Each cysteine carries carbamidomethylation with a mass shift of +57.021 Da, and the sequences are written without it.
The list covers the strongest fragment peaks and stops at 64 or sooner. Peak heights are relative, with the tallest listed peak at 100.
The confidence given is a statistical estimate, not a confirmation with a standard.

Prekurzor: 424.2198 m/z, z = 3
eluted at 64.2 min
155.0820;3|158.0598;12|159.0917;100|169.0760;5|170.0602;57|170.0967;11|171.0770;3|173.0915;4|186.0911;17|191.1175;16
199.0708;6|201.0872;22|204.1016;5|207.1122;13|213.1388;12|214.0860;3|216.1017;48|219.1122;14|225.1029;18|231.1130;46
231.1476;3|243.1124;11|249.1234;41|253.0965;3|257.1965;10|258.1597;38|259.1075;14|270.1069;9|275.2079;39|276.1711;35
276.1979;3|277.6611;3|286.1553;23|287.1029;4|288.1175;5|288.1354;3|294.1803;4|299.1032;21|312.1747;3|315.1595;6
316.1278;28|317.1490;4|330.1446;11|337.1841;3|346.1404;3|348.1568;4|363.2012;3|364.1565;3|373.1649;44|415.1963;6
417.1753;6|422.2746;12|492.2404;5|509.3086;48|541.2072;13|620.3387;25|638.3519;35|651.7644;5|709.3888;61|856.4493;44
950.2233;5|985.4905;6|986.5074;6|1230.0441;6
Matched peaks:
imm(W) 159.09
internal AE-28 173.09
internal FA-28 191.12
internal AE 201.09
internal FA 219.11
y2-18 257.20
a2 258.16
internal AES-18 270.11
y2 275.21
internal FK 276.17
b2 286.16
internal AES 288.12
internal WE-28 288.14
internal WE 316.13
internal EFA-18 330.14
internal EFA 348.16
internal SFK 363.20
b3 415.20
y3 422.27
y4 509.31
y5-18 620.34
y5 638.35
y6 709.39
y7 856.45
y8 985.49
Best match: VWEFAESFKK
Estimated probability: 0.99
Theoretical neutral mass: 1269.6394 Da
Matched intensity: 56%
Residues the ladder does not order: V1-W2

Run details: Sample details: organism: Carassius carassius. Digestion protease: trypsin. The instrument in this experiment was Q Exactive.